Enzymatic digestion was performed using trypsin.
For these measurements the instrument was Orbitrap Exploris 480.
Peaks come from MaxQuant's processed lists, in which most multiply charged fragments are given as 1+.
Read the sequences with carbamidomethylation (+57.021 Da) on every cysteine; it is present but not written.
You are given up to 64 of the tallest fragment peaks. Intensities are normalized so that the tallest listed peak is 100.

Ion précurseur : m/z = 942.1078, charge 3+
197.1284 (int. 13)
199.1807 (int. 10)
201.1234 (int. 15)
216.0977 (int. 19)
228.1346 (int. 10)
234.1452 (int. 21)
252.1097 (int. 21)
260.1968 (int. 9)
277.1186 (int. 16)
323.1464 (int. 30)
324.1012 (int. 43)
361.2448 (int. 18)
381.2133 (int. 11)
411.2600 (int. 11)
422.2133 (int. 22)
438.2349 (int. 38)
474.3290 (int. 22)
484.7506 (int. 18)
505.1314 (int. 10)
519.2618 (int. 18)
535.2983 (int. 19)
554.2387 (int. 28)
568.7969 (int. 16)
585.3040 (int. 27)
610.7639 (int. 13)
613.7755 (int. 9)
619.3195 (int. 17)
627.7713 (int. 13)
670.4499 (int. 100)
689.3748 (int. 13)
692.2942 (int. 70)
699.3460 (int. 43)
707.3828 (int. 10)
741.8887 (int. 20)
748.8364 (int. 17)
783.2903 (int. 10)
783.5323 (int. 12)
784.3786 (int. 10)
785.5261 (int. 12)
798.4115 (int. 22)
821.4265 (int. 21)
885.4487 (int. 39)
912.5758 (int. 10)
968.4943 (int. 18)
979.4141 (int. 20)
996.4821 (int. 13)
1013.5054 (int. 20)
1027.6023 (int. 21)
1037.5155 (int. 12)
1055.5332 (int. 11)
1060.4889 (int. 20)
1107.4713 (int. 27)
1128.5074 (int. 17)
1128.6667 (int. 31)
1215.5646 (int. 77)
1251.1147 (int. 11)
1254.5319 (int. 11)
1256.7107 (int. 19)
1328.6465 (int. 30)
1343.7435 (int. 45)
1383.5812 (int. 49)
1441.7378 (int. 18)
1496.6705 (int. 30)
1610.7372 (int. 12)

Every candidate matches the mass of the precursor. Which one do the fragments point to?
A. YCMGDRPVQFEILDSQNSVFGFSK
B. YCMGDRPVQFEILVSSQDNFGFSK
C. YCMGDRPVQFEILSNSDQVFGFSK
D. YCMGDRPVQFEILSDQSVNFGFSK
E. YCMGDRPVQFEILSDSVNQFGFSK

D = YCMGDRPVQFEILSDQSVNFGFSK. Match counts for b and y ions: 21 for A, 20 for B, 19 for C, 23 for D and 20 for E.

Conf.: high
Labelled peaks: 234.15: y2, 381.21: y3, 438.23: y4, 585.30: y5, 699.35: y6, 798.41: y7, 885.45: y8, 1013.51: y9, 1215.56: y11, 1328.65: y12, 1441.74: y13, 1251.11: y22(2+), 324.10: b2, 783.29: b6, 979.41: b8, 1107.47: b9, 554.24: b9(2+), 1254.53: b10, 627.77: b10(2+), 1383.58: b11, 692.29: b11(2+), 1496.67: b12, 748.84: b12(2+), 996.48: y9-17, 197.13: int(PV), 201.12: int(LS), 216.10: int(QS), 228.13: int(VQ), 277.12: int(FE)